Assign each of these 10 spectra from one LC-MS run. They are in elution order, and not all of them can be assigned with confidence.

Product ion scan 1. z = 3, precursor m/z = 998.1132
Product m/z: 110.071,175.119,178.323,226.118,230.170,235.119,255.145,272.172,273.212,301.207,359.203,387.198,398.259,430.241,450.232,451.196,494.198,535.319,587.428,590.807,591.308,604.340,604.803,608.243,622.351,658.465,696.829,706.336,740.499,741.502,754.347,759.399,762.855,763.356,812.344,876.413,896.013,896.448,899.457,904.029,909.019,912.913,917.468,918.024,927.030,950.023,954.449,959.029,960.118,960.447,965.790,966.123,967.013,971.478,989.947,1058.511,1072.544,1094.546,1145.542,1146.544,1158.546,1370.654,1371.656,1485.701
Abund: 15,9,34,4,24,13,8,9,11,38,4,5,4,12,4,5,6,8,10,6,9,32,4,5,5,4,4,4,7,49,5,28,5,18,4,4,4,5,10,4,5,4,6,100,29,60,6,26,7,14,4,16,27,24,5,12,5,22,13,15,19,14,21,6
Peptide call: (+229.16)-APHSPES(+79.97)PGHSDNPQSSPDSLEASPR
Conf.: 75%
Close rivals: (+229.16)-APHS(+79.97)PESPGHSDNPQSSPDSLEASPR (20%)
The site of the modification is ambiguous.
Organism: Mus musculus
Explained peaks, taking the likeliest candidate: 110.071: imm H | 175.119: y1+ | 230.170: cleaved tag | 255.145: y2-NH3+ | 272.172: y2+ | 273.212: a1+ | 301.207: b1+ | 359.203: y3+ | 398.259: b2+ | 430.241: y4+ | 451.196: HSPE internal | 494.198: PGHSD internal | 535.319: b3+ | 604.340: b4-H2O+ | 604.803: b10-H3PO4++ | 608.243: PGHSDN internal | 622.351: b4+ | 759.399: y7+ | 762.855: b13-H3PO4++ | 917.468: b7-H3PO4+ | 954.449: y9-NH3+ | 971.478: y9+ | 1058.511: y10+ | 1145.542: y11+ | 1146.544: y11+ iso1 | 1370.654: y13+ | 1371.656: y13+ iso1

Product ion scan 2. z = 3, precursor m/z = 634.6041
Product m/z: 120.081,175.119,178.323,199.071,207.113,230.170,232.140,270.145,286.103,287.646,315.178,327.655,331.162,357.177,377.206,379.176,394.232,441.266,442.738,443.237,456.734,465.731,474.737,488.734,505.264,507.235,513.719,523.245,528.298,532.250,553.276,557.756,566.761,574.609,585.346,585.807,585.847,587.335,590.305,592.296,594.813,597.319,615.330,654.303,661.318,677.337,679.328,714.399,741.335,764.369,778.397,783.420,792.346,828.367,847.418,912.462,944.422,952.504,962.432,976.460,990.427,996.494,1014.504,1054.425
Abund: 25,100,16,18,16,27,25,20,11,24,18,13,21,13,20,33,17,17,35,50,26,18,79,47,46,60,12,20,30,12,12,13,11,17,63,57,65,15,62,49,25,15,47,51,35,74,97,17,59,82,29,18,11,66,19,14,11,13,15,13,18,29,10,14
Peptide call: (+229.16)-M(+15.99)QSSVS(+79.97)ESSFQM(+15.99)GR
Conf.: 99%
Modifications: a TMT 6/10/11-plex tag on the N-terminus, oxidation on M1, phosphorylation on S6 and oxidation on M12
Monoisotopic mass: 1900.7899 Da
Backbone bonds with an ion: 12 of 13
Organism: Mus musculus
Explained peaks: 120.081: imm F | 175.119: y1+ | 230.170: cleaved tag | 232.140: y2+ | 315.178: y3-CH4SO+ | 327.655: y5++ | 377.206: b1+ | 379.176: y3+ | 441.266: b2-CH4SO+ | 443.237: y4-CH4SO+ | 505.264: b2+ | 507.235: y4+ | 513.719: y9-H3PO4++ | 528.298: b3-CH4SO+ | 590.305: y5-CH4SO+ | 592.296: b3+ | 615.330: b4-CH4SO+ | 654.303: y5+ | 661.318: b4-H2O+ | 677.337: y6-CH4SO+ | 679.328: b4+ | 714.399: b5-CH4SO+ | 741.335: y6+ | 764.369: y7-CH4SO+ | 778.397: b5+ | 828.367: y7+ | 847.418: b6-H3PO4+ | 976.460: b7-H3PO4+

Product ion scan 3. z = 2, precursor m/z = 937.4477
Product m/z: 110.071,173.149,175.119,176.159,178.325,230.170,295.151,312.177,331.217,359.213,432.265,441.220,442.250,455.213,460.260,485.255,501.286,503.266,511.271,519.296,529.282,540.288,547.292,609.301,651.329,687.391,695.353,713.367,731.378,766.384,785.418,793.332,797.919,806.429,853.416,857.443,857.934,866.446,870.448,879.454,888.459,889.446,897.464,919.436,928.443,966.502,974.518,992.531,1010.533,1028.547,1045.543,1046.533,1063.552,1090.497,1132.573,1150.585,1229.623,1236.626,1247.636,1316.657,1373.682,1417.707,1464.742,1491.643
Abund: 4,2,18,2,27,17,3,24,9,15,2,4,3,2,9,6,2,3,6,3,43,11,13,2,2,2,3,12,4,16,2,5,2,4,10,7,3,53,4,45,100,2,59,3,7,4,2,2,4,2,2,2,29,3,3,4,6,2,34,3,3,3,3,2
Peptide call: (+229.16)-ETS(+79.97)PSPLSPEVEHR
Conf.: 85%
Close rivals: (+229.16)-ETSPS(+79.97)PLSPEVEHR (10%)
The site of the modification is ambiguous.
Modifications: a TMT 6/10/11-plex tag on the N-terminus and phosphorylation on S3
Monoisotopic mass: 1872.8822 Da
Backbone bonds with an ion: 12 of 13
Organism: Mus musculus
Explained peaks, taking the likeliest candidate: 110.071: imm H | 175.119: y1+ | 230.170: cleaved tag | 295.151: y2-NH3+ | 312.177: y2+ | 331.217: a1+ | 359.213: b1+ | 432.265: a2+ | 441.220: y3+ | 442.250: b2-H2O+ | 455.213: PEVE internal | 460.260: b2+ | 529.282: b3-H3PO4+ | 540.288: y4+ | 713.367: b5-H3PO4+ | 766.384: y6+ | 793.332: b5-H2O+ | 853.416: y7+ | 888.459: precursor-H3PO4++ | 928.443: precursor-H2O++ | 966.502: y8+ | 1010.533: b8-H3PO4+ | 1045.543: y9-H2O+ | 1046.533: y9-NH3+ | 1063.552: y9+ | 1090.497: b8-H2O+ | 1132.573: y10-H2O+ | 1150.585: y10+ | 1229.623: y11-H2O+ | 1236.626: b10-H3PO4+ | 1247.636: y11+ | 1316.657: y12-H3PO4+ | 1417.707: y13-H3PO4+ | 1464.742: b12-H3PO4+

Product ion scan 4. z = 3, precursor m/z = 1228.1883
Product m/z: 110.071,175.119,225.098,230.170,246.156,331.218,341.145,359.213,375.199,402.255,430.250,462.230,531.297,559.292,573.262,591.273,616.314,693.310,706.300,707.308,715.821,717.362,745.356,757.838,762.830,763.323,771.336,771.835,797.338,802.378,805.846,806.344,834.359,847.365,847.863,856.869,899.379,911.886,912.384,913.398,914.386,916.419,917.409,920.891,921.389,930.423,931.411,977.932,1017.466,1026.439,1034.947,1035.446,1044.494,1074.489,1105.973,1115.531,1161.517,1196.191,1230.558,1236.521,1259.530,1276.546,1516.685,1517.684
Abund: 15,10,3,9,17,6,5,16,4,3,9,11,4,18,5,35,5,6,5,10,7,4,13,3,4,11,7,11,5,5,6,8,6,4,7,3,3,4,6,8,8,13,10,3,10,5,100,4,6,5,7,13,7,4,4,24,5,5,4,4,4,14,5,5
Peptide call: (+229.16)-EAEGEGNTGSDHQS(+79.97)TELDGTQDAIPAGDESEAR
Conf.: 90%
Close rivals: (+229.16)-EAEGEGNTGSDHQST(+79.97)ELDGTQDAIPAGDESEAR (5%)
The site of the modification is ambiguous.
Modifications: a TMT 6/10/11-plex tag on the N-terminus and phosphorylation on S14
Monoisotopic mass: 3681.5390 Da
Backbone bonds with an ion: 26 of 32
Organism: Mus musculus
Explained peaks, taking the likeliest candidate: 110.071: imm H | 175.119: y1+ | 230.170: cleaved tag | 246.156: y2+ | 331.218: a1+ | 341.145: PAGD internal | 359.213: b1+ | 375.199: y3+ | 402.255: a2+ | 430.250: b2+ | 462.230: y4+ | 531.297: a3+ | 559.292: b3+ | 573.262: y5-H2O+ | 591.273: y5+ | 616.314: b4+ | 706.300: y6+ | 707.308: b12++ | 717.362: a5+ | 745.356: b5+ | 762.830: b13-NH3++ | 763.323: y7+ | 771.336: b13++ | 771.835: b13++ iso1 | 802.378: b6+ | 805.846: b14-H3PO4++ | 806.344: b14-H3PO4++ iso1 | 834.359: y8+ | 913.398: y9-H2O+ | 914.386: y9-NH3+ | 916.419: b7+ | 920.891: b16-H3PO4++ | 931.411: y9+ | 1017.466: b8+ | 1034.947: b18-H3PO4++ | 1035.446: b18-H3PO4++ iso1 | 1044.494: y10+ | 1074.489: b9+ | 1115.531: y11+ | 1161.517: b10+ | 1230.558: y12+ | 1259.530: b11-NH3+ | 1276.546: b11+ | 1516.685: y15+ | 1517.684: y15+ iso1

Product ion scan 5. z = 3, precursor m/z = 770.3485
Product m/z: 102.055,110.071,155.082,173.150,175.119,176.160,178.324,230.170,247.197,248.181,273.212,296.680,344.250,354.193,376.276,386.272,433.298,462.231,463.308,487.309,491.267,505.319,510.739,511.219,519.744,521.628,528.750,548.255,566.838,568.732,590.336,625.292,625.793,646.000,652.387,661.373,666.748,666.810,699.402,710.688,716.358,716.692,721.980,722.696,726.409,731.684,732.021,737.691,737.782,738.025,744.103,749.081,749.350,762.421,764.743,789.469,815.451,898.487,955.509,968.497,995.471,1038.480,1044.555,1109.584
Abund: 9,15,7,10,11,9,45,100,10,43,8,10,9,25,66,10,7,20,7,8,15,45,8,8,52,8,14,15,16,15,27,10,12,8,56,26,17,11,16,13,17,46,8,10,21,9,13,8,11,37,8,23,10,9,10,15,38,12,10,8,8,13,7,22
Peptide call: (+229.16)-RHS(+79.97)DTDDGPGM(+15.99)YFEK(+229.16)
Conf.: 99%
Modifications: a TMT 6/10/11-plex tag on the N-terminus, phosphorylation on S3, oxidation on M11 and a TMT 6/10/11-plex tag on K15
Monoisotopic mass: 2308.0237 Da
Backbone bonds with an ion: 7 of 14
Organism: Mus musculus
Explained peaks: 102.055: imm E | 110.071: imm H | 230.170: cleaved tag | 296.680: b3-H3PO4++ | 354.193: b4-H3PO4++ | 376.276: y1+ | 386.272: b1+ | 462.231: b6-H3PO4++ | 487.309: y2-H2O+ | 505.319: y2+ | 511.219: b6++ | 519.744: b7-H3PO4++ | 548.255: b8-H3PO4++ | 568.732: b7++ | 625.292: b10-H3PO4++ | 625.793: b10-H3PO4++ iso1 | 652.387: y3+ | 737.691: precursor-H3PO4+++ | 815.451: y4+ | 898.487: y5-CH4SO+ | 955.509: y6-CH4SO+ | 1038.480: b7-H3PO4+ | 1109.584: y8-CH4SO+

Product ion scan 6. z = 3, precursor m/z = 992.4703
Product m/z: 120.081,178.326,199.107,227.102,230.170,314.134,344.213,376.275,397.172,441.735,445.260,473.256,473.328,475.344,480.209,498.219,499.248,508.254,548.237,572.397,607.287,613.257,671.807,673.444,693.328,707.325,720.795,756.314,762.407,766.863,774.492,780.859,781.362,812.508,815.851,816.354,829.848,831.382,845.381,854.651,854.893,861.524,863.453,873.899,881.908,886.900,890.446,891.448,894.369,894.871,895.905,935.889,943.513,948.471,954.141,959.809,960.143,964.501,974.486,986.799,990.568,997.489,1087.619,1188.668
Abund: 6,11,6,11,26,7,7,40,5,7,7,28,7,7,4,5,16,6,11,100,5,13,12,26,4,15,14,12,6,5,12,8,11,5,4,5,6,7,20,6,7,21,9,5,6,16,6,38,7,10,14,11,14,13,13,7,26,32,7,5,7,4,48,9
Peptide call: (+229.16)-NEPRSS(+79.97)DSEEAFETPESTTPVK(+229.16)
Conf.: 55%
Close rivals: (+229.16)-NEPRS(+79.97)SDSEEAFETPESTTPVK(+229.16) (45%)
The site of the modification is ambiguous.
Organism: Mus musculus
Explained peaks, taking the likeliest candidate: 120.081: imm F | 199.107: TP internal | 227.102: EP internal | 230.170: cleaved tag | 314.134: PES internal | 344.213: b1+ | 376.275: y1+ | 441.735: b6-H3PO4++ | 445.260: a2+ | 473.256: b2+ | 475.344: y2+ | 499.248: b7-H3PO4++ | 548.237: b7++ | 572.397: y3+ | 607.287: b9-H3PO4++ | 671.807: b10-H3PO4++ | 673.444: y4+ | 707.325: b11-H3PO4++ | 720.795: b10++ | 756.314: b11++ | 774.492: y5+ | 780.859: b12-H3PO4++ | 781.362: b12-H3PO4++ iso1 | 829.848: b12++ | 845.381: b13-H3PO4++ | 861.524: y6+ | 894.369: b13++ | 894.871: b13++ iso1 | 895.905: b14-H3PO4++ | 935.889: b14-H2O++ | 959.809: precursor-H3PO4+++ | 986.799: precursor-NH3+++ | 990.568: y7+ | 997.489: b7-H3PO4+ | 1087.619: y8+ | 1188.668: y9+

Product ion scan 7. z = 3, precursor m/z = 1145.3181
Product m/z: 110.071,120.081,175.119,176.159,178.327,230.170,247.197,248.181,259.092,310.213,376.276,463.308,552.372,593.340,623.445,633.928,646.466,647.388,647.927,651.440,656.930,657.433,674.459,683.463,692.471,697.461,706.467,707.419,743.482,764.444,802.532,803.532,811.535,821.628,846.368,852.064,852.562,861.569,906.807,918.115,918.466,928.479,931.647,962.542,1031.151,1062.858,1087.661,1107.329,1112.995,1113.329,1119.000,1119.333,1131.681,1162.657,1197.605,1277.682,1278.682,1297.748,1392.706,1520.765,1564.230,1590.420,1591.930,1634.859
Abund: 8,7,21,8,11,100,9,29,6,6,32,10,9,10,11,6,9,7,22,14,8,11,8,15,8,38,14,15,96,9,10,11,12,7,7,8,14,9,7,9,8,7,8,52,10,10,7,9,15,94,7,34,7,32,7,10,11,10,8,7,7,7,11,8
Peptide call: (+229.16)-SK(+229.16)S(+79.97)PPK(+229.16)VPIVIQDDSLPTGPPPQIR
Conf.: 98%
Modifications: a TMT 6/10/11-plex tag on the N-terminus, a TMT 6/10/11-plex tag on K2, phosphorylation on S3 and a TMT 6/10/11-plex tag on K6
Monoisotopic mass: 3432.9354 Da
Backbone bonds with an ion: 9 of 24
Organism: Mus musculus
Explained peaks: 175.119: y1+ | 230.170: cleaved tag | 310.213: VPI internal | 552.372: PPK(+229.16) internal | 593.340: y5-NH3+ | 646.466: a2+ | 647.927: b6-H3PO4++ | 651.440: PPK(+229.16)V internal | 657.433: b2-NH3+ | 674.459: b2+ | 697.461: b7-H3PO4++ | 707.419: y6+ | 743.482: b3-H3PO4+ | 764.444: y7+ | 802.532: b9-H3PO4++ | 852.064: b10-H3PO4++ | 852.562: b10-H3PO4++ iso1 | 861.569: PPK(+229.16)VPI internal | 962.542: y9+ | 1087.661: b14-H3PO4++ | 1162.657: y11+ | 1277.682: y12+ | 1278.682: y12+ iso1 | 1392.706: y13+ | 1520.765: y14+

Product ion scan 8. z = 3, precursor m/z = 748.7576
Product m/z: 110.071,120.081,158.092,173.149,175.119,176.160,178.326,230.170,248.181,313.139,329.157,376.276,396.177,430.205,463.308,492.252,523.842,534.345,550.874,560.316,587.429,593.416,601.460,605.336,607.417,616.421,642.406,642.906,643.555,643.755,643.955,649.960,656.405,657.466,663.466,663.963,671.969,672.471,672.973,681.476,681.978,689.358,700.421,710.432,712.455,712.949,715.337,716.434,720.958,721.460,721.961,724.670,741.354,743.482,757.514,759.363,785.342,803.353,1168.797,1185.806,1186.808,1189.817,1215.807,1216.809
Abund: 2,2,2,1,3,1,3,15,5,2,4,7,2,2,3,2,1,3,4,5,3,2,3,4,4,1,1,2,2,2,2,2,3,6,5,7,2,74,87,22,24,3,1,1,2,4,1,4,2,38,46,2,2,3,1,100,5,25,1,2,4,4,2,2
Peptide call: (+229.16)-K(+229.16)SS(+79.97)K(+229.16)LIMELTGGGR
Conf.: 45%
Close rivals: (+229.16)-K(+229.16)S(+79.97)SK(+229.16)LIMELTGGGR (45%)
The site of the modification is ambiguous.
Organism: Mus musculus
Explained peaks, taking the likeliest candidate: 158.092: y1-NH3+ | 175.119: y1+ | 230.170: cleaved tag | 329.157: y4-NH3+ | 430.205: y5-NH3+ | 550.874: b4-H3PO4++ | 560.316: y6+ | 587.429: b1+ | 607.417: b5-H3PO4++ | 656.405: b5++ | 663.963: b6-H3PO4++ | 689.358: y7+ | 712.949: b6++ | 743.482: b3-H3PO4+

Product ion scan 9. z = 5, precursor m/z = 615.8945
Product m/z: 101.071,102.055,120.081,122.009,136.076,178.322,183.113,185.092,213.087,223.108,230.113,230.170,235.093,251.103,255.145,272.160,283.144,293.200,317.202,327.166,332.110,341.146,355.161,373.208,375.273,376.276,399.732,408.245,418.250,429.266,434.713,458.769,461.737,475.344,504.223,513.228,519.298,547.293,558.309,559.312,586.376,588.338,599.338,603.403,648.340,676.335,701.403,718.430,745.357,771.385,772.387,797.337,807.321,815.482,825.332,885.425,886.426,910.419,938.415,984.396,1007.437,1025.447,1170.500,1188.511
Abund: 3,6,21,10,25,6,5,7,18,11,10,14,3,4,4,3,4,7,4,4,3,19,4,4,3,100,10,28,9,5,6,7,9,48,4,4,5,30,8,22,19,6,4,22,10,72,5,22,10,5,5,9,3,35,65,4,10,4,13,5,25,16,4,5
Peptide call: (+229.16)-STEEC(+45.99)LSYFGVS(+79.97)ETTGLTPDQVK(+229.16)
Conf.: 45%
Close rivals: (+229.16)-STEEC(+45.99)LSYFGVSET(+79.97)TGLTPDQVK(+229.16) (25%); (+229.16)-STEEC(+45.99)LSYFGVSETT(+79.97)GLTPDQVK(+229.16) (20%); (+229.16)-STEEC(+45.99)LSYFGVSETTGLT(+79.97)PDQVK(+229.16) (5%)
The site of the modification is ambiguous.
Organism: Mus musculus
Explained peaks, taking the likeliest candidate: 101.071: imm Q | 102.055: imm E | 120.081: imm F | 136.076: imm Y | 185.092: PD-CO internal | 213.087: PD internal | 223.108: SY-CO internal | 230.170: cleaved tag | 251.103: SY internal | 272.160: TGL internal | 317.202: b1+ | 341.146: PDQ internal | 373.208: TTGL internal | 376.276: y1+ | 399.732: y5-NH3++ | 408.245: y5++ | 418.250: b2+ | 458.769: y6++ | 475.344: y2+ | 519.298: a3+ | 547.293: b3+ | 586.376: y3-NH3+ | 603.403: y3+ | 648.340: a4+ | 676.335: b4+ | 701.403: y4-NH3+ | 718.430: y4+ | 797.337: a5+ | 807.321: b5-H2O+ | 815.482: y5+ | 825.332: b5+ | 910.419: a6+ | 938.415: b6+ | 1007.437: b7-H2O+ | 1025.447: b7+ | 1170.500: b8-H2O+ | 1188.511: b8+

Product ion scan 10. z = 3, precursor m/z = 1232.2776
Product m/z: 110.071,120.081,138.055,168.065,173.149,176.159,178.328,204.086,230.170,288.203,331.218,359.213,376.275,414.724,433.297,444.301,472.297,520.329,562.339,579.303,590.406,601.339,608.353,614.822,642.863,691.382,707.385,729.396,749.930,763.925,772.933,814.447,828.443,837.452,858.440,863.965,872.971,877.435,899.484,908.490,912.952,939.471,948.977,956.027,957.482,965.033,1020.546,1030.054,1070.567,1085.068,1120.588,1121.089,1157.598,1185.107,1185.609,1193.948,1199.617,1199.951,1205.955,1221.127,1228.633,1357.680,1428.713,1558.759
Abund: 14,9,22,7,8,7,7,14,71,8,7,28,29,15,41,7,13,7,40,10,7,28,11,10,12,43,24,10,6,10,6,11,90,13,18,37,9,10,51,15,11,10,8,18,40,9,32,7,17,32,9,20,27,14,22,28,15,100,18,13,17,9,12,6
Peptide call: (+229.16)-QIDQEK(+229.16)SELQAS(+79.97)LEEAEASLEHEEGK(+229.16)
Conf.: 50%
Close rivals: (+229.16)-QIDQEK(+229.16)S(+79.97)ELQASLEEAEASLEHEEGK(+229.16) (45%)
The site of the modification is ambiguous.
Organism: Mus musculus
Explained peaks, taking the likeliest candidate: 110.071: imm H | 230.170: cleaved tag | 376.275: y1+ | 414.724: y5++ | 433.297: y2+ | 562.339: y3+ | 579.303: y8++ | 614.822: y9++ | 691.382: y4+ | 828.443: y5+ | 899.484: b12-H3PO4++ | 939.471: y6-H2O+ | 956.027: b13-H3PO4++ | 957.482: y6+ | 1020.546: b14-H3PO4++ | 1070.567: y7+ | 1085.068: b15-H3PO4++ | 1120.588: b16-H3PO4++ | 1121.089: b16-H3PO4++ iso1 | 1157.598: y8+ | 1185.107: b17-H3PO4++ | 1185.609: b17-H3PO4++ iso1 | 1199.617: precursor-H3PO4+++ | 1228.633: y9+ | 1357.680: y10+ | 1428.713: y11+

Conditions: Species of origin: Mus musculus. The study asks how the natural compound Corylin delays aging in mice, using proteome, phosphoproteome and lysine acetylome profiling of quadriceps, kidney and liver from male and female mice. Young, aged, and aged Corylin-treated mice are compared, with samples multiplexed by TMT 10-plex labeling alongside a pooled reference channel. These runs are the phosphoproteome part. Recorded for this sample: strain: C57BL/6J; material: quadriceps muscle; extract: TiO2 phosphopeptide enrichment (acetyl-lysine flow-through); sex: male; mixed groups: young, aged, aged + Corylin, pooled reference. Digested with trypsin. Mass spectrometer used: Orbitrap Fusion Lumos.